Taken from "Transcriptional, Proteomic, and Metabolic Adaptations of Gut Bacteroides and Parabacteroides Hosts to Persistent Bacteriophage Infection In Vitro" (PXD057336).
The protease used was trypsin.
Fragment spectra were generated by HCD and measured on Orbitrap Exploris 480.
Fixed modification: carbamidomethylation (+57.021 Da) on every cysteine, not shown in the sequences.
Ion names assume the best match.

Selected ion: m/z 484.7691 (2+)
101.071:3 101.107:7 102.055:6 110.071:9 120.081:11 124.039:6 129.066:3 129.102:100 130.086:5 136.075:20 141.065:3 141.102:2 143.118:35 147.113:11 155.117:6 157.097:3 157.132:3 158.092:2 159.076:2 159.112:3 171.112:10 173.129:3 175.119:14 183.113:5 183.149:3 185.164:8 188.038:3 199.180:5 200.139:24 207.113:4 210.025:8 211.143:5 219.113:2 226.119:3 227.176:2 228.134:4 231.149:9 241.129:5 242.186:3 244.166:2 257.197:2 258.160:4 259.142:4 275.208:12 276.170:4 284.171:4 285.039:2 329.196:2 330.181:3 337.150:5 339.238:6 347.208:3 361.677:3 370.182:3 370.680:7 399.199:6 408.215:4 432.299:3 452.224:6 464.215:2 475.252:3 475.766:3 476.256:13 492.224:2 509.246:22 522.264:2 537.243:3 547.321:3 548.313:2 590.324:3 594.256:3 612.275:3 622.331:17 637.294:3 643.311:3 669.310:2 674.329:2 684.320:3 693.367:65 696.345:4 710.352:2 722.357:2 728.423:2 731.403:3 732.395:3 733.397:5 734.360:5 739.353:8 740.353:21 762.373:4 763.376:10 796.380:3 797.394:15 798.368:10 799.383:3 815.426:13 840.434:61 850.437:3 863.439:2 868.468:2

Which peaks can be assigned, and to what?
| m/z | ion |
|---|---|
| 175.119 | y1 |
| 452.224 | y3 |
| 509.246 | y4 |
| 622.331 | y5 |
| 693.367 | y6 |
| 840.434 | y7 |
| 276.170 | b2 |
| 347.208 | b3 |
| 158.092 | y1-NH3 |
| 492.224 | y4-NH3 |
| 258.160 | b2-H2O |
| 259.142 | b2-NH3 |
| 329.196 | b3-H2O |
| 330.181 | b3-NH3 |
| 101.107 | a1 |
| 475.766 | parent-H2O++ |
| 476.256 | parent-NH3++ |
| 120.081 | F immonium |
| 136.075 | Y immonium |

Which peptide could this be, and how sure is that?
1. KFAIGYNR: 99%

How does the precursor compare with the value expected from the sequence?
Calculated m/z 484.7693 implies an error of -0.3 ppm.

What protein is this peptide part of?
FtsK/SpoIIIE family protein (BT_4334, Q89ZP2, Bacteroides thetaiotaomicron), residues 783 to 790; the same sequence is also encoded elsewhere (other genes: 38).

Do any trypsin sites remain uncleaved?
It contains 1, located after K1.

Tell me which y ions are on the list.
y1, y3, y4, y5, y6 and y7.